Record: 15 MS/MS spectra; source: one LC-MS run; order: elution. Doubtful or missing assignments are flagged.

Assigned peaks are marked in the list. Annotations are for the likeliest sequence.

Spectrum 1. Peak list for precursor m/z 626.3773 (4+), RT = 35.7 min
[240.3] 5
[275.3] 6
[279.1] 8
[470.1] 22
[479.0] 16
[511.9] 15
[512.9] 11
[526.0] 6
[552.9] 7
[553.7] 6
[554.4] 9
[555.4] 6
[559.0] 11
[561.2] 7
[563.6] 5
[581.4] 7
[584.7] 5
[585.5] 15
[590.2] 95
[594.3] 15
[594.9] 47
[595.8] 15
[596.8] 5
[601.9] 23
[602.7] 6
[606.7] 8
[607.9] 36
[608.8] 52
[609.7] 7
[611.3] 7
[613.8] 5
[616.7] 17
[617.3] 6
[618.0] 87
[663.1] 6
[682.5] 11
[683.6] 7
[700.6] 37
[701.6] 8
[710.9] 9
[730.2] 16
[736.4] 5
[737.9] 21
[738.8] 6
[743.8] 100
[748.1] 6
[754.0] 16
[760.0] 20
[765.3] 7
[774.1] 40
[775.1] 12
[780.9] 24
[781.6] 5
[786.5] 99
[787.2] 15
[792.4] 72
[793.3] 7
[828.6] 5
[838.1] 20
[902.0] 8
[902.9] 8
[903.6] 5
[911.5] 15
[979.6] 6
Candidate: unassigned

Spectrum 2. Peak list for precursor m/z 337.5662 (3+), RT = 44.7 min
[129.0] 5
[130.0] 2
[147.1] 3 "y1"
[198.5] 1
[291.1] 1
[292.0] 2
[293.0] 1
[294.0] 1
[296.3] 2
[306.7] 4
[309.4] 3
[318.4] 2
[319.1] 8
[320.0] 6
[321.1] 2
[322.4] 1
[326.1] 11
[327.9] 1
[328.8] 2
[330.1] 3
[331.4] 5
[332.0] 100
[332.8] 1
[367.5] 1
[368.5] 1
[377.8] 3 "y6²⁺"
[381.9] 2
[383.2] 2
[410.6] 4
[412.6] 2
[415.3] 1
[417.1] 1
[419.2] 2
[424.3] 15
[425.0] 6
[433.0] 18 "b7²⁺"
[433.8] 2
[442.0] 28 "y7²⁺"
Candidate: KKRPQLLK
ID confidence: tentative

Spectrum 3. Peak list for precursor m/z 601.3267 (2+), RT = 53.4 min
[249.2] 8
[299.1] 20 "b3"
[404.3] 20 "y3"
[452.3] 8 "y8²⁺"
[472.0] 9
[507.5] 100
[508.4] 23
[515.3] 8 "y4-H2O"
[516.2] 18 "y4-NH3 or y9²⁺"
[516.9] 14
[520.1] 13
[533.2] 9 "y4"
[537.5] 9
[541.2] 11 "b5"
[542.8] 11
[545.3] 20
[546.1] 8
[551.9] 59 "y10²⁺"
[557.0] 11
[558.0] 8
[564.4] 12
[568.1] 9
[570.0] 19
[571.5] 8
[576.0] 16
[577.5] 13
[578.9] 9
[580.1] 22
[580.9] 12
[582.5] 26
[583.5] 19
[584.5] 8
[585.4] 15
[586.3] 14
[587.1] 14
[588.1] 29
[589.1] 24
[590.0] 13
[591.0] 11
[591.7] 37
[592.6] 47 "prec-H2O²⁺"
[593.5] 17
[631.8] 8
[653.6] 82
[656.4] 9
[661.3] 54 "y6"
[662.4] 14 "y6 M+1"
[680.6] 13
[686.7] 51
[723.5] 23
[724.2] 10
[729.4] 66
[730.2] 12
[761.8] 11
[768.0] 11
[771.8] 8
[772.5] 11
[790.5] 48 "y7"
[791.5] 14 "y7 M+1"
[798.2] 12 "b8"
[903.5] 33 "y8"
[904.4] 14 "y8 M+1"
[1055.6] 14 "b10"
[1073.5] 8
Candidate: VAQIEGAEKEK
ID confidence: confident
Formula: C51H88N14O19
Stretches of unproven order: A2-Q3, G6-A7, K9-E10

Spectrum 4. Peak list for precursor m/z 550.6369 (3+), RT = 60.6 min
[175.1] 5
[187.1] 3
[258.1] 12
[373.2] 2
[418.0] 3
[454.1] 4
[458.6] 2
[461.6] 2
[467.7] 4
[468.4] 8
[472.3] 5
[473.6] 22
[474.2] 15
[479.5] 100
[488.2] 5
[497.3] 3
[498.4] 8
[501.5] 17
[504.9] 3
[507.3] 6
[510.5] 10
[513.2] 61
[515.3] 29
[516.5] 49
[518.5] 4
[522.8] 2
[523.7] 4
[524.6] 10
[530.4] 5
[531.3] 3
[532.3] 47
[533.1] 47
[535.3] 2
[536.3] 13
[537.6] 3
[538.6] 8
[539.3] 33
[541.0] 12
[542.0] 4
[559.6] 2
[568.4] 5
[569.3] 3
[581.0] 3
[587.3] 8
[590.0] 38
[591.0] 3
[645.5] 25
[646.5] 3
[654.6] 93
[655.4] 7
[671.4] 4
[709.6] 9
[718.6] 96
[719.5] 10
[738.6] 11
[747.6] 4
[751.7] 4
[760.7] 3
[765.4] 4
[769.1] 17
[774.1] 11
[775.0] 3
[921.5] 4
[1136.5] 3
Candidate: no confident match

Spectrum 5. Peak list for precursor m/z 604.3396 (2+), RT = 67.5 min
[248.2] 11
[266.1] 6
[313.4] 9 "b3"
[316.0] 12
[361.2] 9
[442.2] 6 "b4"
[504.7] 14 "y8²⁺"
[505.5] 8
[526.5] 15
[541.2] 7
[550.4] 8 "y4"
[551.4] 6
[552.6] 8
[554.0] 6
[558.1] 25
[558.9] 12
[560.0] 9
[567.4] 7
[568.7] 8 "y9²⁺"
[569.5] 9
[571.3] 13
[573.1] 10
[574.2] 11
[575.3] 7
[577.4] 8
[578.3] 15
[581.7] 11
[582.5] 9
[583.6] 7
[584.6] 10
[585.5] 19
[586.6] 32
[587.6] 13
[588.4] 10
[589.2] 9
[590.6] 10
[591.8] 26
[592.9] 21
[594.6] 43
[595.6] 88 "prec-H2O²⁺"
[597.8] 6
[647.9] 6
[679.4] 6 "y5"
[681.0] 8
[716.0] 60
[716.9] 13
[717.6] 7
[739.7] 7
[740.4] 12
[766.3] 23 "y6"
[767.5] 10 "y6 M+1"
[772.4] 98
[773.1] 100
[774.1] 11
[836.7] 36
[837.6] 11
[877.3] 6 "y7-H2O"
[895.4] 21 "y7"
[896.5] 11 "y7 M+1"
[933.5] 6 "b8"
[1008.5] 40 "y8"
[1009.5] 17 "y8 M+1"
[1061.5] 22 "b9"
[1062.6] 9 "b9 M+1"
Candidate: AKLESEFQKK
ID confidence: confident
Formula: C54H90N14O17
Stretches of unproven order: F7-Q8

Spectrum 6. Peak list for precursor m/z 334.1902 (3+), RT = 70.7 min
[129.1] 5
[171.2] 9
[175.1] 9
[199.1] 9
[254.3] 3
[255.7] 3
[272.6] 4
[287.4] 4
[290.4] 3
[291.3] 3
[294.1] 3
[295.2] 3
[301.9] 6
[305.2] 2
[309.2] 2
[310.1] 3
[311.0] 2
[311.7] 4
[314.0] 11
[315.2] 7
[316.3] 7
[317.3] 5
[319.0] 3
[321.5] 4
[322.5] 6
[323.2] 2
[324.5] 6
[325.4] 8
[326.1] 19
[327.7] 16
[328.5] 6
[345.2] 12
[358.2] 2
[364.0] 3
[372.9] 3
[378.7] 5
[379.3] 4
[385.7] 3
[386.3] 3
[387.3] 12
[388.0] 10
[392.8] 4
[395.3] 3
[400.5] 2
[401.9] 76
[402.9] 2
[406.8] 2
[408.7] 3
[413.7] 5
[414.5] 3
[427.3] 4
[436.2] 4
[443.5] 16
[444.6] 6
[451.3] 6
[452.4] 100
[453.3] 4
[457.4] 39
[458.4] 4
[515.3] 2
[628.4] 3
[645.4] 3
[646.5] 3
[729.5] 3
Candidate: not identified

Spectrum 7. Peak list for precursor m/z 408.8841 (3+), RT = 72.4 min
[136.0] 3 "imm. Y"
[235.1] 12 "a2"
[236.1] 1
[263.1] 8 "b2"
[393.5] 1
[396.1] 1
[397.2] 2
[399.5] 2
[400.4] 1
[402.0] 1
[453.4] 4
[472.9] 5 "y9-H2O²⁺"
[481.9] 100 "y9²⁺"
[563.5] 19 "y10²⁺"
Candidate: VYGPTYGSPKR
ID confidence: fairly confident
Formula: C56H85N15O16
Stretches of unproven order: G3-R11

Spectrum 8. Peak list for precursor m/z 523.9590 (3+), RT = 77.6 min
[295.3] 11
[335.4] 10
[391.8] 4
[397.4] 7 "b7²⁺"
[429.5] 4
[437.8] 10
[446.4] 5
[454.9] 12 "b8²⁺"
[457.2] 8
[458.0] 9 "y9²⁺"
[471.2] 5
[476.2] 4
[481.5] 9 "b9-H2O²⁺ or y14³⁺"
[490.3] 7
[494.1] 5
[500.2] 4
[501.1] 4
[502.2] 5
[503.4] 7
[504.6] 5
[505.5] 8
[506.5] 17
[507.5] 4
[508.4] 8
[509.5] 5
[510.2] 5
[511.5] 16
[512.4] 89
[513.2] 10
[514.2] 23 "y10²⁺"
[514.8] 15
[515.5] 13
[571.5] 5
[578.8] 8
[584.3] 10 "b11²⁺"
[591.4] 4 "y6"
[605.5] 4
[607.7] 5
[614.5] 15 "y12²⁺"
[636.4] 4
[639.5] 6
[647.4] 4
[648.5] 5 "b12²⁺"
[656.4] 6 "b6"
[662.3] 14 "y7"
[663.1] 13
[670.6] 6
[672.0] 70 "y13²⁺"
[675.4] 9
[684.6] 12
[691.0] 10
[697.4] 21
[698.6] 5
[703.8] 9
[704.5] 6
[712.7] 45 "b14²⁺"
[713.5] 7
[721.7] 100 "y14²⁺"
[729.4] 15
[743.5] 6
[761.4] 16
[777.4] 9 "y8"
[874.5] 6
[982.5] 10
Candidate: KVDSLIHDATSKGAK
ID confidence: confident
Formula: C67H116N20O23
Stretches of unproven order: S4-L5, T10-S11, G13-A14

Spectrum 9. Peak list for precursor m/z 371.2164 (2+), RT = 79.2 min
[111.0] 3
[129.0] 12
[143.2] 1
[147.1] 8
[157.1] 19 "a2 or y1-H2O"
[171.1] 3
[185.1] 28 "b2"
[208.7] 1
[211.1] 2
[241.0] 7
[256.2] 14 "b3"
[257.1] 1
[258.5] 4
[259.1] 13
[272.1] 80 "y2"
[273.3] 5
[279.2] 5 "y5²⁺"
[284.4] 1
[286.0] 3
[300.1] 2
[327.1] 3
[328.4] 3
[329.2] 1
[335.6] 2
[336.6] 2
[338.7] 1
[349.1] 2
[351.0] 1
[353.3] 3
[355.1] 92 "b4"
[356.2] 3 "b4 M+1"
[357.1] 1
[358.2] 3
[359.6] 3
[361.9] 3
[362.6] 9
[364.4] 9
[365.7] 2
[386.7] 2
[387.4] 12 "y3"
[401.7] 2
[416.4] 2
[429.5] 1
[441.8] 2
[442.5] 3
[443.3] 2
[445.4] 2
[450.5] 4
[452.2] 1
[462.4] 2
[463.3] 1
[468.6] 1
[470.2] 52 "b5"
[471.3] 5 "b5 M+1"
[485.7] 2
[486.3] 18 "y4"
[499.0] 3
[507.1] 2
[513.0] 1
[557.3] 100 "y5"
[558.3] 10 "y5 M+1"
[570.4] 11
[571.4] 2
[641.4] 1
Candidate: ALAVDPR
ID confidence: fairly confident
Formula: C32H56N10O10
Stretches of unproven order: A1-L2, P6-R7

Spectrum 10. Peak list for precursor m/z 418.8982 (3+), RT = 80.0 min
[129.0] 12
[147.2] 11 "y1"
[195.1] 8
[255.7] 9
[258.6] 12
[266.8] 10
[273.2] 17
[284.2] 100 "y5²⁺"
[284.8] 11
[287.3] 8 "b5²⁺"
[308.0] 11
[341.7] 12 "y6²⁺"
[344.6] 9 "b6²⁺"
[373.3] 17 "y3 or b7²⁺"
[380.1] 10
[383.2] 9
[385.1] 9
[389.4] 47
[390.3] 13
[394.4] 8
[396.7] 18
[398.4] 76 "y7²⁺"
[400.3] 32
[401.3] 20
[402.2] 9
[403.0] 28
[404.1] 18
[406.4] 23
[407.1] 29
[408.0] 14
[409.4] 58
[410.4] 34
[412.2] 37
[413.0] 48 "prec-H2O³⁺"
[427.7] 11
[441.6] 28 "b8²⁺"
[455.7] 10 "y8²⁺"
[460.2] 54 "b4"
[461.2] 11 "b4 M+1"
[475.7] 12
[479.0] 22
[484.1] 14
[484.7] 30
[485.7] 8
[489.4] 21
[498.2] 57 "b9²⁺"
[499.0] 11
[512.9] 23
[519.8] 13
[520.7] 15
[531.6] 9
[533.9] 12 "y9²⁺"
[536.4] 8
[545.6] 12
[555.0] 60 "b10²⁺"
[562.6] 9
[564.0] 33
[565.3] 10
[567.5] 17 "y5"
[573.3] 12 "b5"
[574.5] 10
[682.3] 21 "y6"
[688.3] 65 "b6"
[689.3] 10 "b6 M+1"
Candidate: STRDIDGHLLK
ID confidence: confident
Formula: C53H91N17O18
Stretches of unproven order: S1-T2, G7-H8

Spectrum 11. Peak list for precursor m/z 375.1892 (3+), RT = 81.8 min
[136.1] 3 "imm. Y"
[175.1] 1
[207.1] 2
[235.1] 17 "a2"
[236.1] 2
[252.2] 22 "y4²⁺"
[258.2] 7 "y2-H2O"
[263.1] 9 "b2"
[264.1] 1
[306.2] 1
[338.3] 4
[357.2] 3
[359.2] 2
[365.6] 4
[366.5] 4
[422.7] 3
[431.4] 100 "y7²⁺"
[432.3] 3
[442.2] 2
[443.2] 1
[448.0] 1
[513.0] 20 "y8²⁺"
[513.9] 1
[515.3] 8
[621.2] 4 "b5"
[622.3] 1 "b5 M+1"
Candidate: VYWGDAREK
ID confidence: fairly confident
Formula: C51H74N14O15
Stretches of unproven order: W3-D5, A6-K9

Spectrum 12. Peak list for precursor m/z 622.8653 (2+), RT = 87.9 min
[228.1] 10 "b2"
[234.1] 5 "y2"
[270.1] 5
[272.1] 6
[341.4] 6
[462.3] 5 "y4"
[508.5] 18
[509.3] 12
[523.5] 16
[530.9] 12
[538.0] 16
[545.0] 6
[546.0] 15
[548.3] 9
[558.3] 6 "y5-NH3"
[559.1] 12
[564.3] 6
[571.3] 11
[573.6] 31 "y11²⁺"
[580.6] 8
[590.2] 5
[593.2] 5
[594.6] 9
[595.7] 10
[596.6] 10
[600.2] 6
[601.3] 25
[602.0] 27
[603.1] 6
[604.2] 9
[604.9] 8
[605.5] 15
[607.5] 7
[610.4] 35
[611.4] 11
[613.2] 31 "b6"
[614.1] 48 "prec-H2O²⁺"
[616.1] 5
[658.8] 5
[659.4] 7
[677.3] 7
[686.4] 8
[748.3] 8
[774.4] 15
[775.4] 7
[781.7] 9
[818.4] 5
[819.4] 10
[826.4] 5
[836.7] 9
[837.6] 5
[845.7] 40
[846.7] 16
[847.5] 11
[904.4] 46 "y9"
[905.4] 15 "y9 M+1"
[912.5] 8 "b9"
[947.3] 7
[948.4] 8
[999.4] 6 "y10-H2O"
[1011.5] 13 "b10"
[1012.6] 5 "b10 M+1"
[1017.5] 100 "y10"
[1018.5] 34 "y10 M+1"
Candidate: VKLGSQGLEVSK
ID confidence: confident
Formula: C54H97N15O18
Stretches of unproven order: G4-Q6, G7-L8, S11-K12

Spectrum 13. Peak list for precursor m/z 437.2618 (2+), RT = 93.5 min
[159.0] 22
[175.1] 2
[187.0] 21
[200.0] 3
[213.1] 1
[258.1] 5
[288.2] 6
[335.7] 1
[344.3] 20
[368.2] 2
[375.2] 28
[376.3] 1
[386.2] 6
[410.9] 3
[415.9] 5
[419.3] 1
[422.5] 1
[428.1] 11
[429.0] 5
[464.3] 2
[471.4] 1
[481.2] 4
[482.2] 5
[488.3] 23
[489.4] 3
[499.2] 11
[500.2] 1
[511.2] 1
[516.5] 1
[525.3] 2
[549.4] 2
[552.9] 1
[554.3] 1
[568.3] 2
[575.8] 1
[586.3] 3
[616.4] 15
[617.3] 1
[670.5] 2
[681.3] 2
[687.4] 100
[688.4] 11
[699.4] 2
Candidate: unassigned

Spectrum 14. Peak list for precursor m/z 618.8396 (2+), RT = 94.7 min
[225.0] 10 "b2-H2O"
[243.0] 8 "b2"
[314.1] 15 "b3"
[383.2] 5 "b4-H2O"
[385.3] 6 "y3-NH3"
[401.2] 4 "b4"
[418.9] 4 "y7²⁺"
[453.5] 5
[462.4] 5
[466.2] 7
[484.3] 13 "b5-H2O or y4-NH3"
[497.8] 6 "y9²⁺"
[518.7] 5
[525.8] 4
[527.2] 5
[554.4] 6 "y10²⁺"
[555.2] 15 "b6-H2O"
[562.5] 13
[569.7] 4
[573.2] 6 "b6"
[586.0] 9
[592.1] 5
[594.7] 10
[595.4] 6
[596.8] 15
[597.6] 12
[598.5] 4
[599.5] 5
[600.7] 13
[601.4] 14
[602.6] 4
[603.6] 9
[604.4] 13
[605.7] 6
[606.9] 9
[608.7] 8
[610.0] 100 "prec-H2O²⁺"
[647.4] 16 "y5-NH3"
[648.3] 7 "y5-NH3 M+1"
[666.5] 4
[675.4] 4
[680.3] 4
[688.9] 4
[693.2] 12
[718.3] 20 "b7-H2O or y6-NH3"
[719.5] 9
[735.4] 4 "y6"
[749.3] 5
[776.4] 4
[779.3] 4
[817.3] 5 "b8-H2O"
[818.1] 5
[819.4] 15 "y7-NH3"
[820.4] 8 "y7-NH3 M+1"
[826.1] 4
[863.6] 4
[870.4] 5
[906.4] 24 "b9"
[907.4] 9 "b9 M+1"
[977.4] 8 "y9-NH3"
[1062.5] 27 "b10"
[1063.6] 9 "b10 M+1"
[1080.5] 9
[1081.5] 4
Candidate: [Acetyl]-SLASTAYVARR
ID confidence: confident
Formula: C53H89N17O17
Stretches of unproven order: Y7-A9

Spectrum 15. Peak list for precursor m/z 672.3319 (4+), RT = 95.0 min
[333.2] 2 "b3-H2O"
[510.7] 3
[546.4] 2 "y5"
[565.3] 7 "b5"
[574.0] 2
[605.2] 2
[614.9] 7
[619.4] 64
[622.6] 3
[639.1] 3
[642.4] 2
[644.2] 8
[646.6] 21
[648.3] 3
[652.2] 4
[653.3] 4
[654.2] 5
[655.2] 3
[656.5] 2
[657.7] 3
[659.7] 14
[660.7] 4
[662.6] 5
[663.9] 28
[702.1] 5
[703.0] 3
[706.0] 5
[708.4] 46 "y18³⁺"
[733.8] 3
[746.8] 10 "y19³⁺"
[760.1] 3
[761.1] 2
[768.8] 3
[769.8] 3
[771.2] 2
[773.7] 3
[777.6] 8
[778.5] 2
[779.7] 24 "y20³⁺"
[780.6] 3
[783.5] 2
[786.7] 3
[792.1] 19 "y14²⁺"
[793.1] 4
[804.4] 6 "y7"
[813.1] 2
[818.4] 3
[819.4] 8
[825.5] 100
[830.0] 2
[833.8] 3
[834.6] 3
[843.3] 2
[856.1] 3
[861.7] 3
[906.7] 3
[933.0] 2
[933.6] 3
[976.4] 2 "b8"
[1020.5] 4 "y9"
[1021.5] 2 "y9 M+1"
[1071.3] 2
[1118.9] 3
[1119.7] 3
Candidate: NVHVDYFTKGDYNLSEEELKASK
ID confidence: confident
Formula: C119H180N30O41
Stretches of unproven order: N1-H3, Y6-T8, G10-L14, S15-E16, L19-K23

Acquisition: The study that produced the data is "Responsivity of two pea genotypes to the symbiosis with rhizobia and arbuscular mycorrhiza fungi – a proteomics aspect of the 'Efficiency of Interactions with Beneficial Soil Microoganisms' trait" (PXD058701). The biological material was derived from Lathyrus oleraceus. Digestion protease: trypsin. Acquisition: CID on LTQ Orbitrap. Fragment m/z values are accurate only to about 0.5.